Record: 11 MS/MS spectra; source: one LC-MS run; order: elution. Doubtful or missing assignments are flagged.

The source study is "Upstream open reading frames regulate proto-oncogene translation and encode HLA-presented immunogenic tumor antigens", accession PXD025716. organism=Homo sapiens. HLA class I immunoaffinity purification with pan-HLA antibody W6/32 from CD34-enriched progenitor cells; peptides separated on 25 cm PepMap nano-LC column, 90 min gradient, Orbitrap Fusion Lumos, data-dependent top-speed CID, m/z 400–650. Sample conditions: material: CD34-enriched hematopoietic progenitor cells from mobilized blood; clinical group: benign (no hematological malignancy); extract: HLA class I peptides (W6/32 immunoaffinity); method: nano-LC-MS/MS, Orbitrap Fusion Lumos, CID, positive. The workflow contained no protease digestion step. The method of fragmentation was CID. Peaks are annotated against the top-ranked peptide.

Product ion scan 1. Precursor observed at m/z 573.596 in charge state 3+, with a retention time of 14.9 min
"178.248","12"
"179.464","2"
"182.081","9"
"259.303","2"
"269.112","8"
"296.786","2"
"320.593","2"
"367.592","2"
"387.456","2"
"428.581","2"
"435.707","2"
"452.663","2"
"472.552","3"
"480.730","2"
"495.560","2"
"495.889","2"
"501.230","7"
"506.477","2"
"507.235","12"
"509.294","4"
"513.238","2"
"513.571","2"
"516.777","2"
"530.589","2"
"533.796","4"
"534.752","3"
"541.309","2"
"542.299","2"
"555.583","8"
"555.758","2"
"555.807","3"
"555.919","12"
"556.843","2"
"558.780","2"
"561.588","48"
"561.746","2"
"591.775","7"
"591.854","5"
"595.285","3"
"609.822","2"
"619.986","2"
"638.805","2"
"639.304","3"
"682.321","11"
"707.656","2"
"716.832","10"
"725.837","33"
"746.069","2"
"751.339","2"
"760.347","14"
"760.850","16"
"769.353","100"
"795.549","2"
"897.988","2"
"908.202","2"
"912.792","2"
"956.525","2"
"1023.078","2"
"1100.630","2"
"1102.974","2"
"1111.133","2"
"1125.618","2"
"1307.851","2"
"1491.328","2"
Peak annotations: no assignments
Possible sequences: no peptide assigned

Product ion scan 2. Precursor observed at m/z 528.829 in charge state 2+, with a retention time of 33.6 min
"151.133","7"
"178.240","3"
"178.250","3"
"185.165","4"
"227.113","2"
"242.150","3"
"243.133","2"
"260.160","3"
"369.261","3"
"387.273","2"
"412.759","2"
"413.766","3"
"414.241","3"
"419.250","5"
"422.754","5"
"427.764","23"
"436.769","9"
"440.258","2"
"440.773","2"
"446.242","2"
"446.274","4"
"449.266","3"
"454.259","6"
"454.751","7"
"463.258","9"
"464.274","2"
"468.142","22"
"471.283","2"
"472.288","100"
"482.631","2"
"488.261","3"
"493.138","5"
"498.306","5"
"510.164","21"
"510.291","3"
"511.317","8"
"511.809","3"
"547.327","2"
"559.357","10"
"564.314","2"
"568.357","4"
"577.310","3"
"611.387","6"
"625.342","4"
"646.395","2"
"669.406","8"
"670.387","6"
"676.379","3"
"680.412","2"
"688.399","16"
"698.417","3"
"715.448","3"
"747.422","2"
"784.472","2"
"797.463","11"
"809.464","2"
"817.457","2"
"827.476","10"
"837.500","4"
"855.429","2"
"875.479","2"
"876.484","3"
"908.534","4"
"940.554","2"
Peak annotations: {"446.274": "y4+", "559.357": "y5+ +L", "688.399": "y6+ +E", "422.754": "y7++ +R", "369.261": "b3+ +VIR", "498.306": "b4+ +E", "611.387": "b5+ +L", "698.417": "b6+ +S", "427.764": "b7++ +R", "670.387": "y6-H2O+", "827.476": "y7-NH3+", "414.241": "y7-NH3++", "940.554": "y8-NH3+", "680.412": "b6-H2O+", "837.500": "b7-NH3+", "419.250": "b7-NH3++", "908.534": "b8-NH3+", "185.165": "a2+"}
Possible sequences: {"VIRELSRAL": "very high"}
Molecular formula: C46H85N15O13; Matched intensity: 28%; Order not shown by the fragments: V1-I2, A8-L9

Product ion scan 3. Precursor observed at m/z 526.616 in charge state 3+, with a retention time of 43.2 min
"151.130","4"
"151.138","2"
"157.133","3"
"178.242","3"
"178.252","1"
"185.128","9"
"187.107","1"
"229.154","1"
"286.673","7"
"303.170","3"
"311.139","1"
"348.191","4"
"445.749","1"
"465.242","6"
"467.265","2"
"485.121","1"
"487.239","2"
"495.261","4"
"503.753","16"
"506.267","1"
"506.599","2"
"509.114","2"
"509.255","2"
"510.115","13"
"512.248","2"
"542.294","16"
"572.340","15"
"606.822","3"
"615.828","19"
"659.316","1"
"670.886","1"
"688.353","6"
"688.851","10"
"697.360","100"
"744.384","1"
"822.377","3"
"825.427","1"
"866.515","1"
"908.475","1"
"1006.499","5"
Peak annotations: no assignments
Possible sequences: unassigned

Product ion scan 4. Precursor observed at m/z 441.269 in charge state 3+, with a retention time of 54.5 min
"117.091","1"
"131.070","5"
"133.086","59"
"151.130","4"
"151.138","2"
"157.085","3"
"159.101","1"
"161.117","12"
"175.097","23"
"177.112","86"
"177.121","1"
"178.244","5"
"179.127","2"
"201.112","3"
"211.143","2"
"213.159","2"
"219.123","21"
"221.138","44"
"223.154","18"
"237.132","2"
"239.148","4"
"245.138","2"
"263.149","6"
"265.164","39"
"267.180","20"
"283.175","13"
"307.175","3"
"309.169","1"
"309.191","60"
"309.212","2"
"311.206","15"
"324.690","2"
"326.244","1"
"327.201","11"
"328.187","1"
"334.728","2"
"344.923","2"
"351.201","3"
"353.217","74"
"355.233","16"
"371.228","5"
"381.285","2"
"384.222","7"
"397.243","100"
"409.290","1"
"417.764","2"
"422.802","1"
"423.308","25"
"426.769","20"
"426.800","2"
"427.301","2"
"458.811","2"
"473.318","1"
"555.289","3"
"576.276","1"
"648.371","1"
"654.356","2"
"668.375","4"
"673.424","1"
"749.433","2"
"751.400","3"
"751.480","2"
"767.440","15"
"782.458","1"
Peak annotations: no assignments
Possible sequences: not identified

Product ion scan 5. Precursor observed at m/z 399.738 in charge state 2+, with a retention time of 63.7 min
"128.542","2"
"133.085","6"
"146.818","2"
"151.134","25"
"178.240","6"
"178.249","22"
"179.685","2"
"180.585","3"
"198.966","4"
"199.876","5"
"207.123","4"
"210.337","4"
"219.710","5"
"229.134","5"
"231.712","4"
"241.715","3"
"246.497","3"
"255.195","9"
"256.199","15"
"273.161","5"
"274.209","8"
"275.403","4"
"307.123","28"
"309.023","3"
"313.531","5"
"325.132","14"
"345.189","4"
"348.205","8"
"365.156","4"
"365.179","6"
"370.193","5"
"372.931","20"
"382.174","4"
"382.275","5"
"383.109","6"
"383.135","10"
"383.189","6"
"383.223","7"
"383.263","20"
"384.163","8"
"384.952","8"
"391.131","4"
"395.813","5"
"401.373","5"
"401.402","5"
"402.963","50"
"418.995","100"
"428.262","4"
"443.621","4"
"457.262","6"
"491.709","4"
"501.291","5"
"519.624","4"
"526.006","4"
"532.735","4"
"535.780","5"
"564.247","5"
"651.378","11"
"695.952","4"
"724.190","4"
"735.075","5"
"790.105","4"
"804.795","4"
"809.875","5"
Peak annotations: no assignments
Possible sequences: unknown

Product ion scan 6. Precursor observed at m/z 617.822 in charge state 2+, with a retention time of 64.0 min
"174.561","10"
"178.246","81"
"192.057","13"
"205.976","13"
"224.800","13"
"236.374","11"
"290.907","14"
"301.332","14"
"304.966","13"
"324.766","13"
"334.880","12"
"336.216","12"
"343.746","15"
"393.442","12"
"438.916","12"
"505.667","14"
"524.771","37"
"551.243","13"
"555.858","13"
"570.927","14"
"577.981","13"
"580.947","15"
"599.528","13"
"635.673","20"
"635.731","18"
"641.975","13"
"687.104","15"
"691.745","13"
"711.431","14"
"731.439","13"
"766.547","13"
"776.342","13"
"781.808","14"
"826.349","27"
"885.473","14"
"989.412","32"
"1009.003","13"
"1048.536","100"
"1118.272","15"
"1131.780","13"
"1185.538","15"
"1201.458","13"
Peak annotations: no assignments
Possible sequences: unknown

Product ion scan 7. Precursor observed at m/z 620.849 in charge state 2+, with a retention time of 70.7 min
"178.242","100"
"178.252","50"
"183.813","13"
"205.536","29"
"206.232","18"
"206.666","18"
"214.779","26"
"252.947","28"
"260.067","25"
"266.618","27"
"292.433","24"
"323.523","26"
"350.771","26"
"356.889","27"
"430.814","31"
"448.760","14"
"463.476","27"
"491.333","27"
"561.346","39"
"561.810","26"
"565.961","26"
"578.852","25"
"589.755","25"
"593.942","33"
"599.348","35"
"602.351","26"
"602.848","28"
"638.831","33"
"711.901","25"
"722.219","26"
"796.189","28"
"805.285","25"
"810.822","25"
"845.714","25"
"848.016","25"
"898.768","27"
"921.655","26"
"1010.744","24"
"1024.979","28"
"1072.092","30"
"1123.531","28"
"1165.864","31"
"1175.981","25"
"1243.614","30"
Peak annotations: no assignments
Possible sequences: no reliable match

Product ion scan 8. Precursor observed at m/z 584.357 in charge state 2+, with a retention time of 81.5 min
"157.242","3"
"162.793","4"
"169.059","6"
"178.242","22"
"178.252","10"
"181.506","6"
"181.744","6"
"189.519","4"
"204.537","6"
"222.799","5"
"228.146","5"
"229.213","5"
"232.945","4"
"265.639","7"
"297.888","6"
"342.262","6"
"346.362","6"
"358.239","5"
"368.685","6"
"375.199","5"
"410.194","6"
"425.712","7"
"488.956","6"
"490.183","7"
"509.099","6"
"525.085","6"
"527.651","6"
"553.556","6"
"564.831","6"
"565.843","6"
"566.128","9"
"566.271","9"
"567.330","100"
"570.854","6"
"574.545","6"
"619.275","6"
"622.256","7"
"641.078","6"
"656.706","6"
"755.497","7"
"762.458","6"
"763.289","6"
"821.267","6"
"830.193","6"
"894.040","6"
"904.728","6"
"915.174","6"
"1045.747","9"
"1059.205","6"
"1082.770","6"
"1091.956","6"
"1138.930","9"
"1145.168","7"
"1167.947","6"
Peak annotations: no assignments
Possible sequences: no peptide assigned

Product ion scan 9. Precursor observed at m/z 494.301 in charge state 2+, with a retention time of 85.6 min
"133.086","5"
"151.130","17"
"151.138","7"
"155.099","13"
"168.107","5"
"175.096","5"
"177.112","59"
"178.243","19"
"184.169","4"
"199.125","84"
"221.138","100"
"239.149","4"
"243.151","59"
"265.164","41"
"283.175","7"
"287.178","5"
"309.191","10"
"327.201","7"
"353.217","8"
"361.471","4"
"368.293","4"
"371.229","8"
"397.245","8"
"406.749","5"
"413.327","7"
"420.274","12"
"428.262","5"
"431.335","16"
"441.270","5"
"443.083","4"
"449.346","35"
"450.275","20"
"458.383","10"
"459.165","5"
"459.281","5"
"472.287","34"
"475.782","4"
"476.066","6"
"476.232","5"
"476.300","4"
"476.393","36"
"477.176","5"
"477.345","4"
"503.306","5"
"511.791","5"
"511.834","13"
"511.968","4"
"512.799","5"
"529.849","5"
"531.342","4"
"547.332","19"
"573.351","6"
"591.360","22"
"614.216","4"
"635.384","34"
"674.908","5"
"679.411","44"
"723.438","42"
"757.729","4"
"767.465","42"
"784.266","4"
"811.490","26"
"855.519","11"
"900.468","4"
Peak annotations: no assignments
Possible sequences: not identified

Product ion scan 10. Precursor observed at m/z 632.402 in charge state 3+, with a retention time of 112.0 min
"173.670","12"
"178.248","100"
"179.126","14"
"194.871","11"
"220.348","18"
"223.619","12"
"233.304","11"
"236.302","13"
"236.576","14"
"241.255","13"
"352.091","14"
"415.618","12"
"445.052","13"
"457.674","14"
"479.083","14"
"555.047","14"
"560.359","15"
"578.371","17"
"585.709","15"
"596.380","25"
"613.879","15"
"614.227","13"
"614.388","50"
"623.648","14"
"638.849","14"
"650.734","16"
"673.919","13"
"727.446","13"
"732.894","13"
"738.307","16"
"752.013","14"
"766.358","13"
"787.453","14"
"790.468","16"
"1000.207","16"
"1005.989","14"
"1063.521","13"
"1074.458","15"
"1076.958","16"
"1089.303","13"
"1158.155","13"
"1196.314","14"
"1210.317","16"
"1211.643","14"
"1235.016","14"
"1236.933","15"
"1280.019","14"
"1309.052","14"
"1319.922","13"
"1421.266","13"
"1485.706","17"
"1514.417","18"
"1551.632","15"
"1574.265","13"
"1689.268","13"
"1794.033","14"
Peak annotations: no assignments
Possible sequences: unknown

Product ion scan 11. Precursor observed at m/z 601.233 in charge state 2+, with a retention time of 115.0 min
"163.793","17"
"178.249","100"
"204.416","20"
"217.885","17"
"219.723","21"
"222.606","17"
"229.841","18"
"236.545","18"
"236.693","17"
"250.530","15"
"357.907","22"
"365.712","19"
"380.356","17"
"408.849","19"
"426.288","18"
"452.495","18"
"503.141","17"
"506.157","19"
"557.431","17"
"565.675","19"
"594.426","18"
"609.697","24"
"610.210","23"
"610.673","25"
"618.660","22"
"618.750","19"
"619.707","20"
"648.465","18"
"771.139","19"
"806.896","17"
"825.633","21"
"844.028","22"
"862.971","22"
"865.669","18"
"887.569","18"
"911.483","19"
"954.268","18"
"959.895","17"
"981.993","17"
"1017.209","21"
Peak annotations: no assignments
Possible sequences: unassigned